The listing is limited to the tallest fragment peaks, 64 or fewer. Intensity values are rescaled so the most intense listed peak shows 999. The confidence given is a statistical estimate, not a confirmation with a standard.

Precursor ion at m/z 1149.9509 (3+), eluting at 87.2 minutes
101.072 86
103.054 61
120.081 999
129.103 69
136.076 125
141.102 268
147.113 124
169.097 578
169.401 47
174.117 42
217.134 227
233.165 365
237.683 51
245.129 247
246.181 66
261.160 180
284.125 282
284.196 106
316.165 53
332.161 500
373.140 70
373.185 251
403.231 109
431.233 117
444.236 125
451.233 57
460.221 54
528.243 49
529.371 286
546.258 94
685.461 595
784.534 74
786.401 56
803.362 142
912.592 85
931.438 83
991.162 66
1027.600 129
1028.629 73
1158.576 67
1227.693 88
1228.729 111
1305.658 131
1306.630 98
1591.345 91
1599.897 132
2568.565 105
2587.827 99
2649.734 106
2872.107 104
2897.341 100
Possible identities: {"FLPAYVDEQKAGVFPADPFQSLDQVGVGLLVK": 0.90}
Chemical formula: C162H247N37O46
Precursor mass error: +5.3 ppm
Measured neutral mass: 3446.831 Da
Interpreted peaks: 101.072 immonium Q, 120.081 immonium F, 129.103 y1-18, 136.076 immonium Y, 147.113 y1, 233.165 a2, 246.181 y2, 261.160 b2, 284.125 PAD internal, 284.196 GLL internal, 316.165 FPA internal, 332.161 PAY internal, 373.185 PFQ internal, 460.221 PFQS internal, 528.243 PADPF internal, 529.371 y5, 546.258 PAYVD internal, 685.461 y7, 784.534 y8, 912.592 y9, 1599.897 y15

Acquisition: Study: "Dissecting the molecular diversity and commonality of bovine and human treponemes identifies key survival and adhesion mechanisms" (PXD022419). The sample: material: cell pellet. Digestion: trypsin. Note that the instrument was Q Exactive.